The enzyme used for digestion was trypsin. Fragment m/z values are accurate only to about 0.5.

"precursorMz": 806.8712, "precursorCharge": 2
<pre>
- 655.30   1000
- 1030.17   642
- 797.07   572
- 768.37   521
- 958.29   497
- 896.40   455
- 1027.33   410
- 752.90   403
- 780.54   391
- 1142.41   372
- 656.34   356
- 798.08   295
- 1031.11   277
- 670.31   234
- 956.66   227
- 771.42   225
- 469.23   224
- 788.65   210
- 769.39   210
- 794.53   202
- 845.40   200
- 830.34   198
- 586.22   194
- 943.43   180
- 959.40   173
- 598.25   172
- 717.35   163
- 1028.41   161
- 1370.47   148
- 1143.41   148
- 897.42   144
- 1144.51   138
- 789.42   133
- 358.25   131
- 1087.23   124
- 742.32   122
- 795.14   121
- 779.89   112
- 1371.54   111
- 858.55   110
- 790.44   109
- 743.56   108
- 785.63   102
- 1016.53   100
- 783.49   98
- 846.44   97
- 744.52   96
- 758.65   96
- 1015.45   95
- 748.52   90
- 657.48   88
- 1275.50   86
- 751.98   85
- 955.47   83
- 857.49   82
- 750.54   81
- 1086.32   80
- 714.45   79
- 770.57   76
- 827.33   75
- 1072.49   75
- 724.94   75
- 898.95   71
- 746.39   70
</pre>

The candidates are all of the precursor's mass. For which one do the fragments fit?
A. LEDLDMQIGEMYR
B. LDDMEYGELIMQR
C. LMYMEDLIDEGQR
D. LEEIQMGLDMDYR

Option A: LEDLDMQIGEMYR.

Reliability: 99%
Fragment assignments: b3 (358.25) | y3 (469.23) | b5 (586.22) | y4 (598.25) | y5 (655.30) | y5 13C (656.34) | b6 (717.35) | y12^2 (750.54) | y6 (768.37) | y6 13C (769.39) | b7-H2O (827.33) | b7 (845.40) | b7 13C (846.44) | y7 (896.40) | y7 13C (897.42) | b8 (958.29) | b8 13C (959.40) | b9 (1015.45) | y8 (1027.33) | y8 13C (1028.41) | y9 (1142.41) | y9 13C (1143.41) | b11 (1275.50) | y11 (1370.47) | y11 13C (1371.54)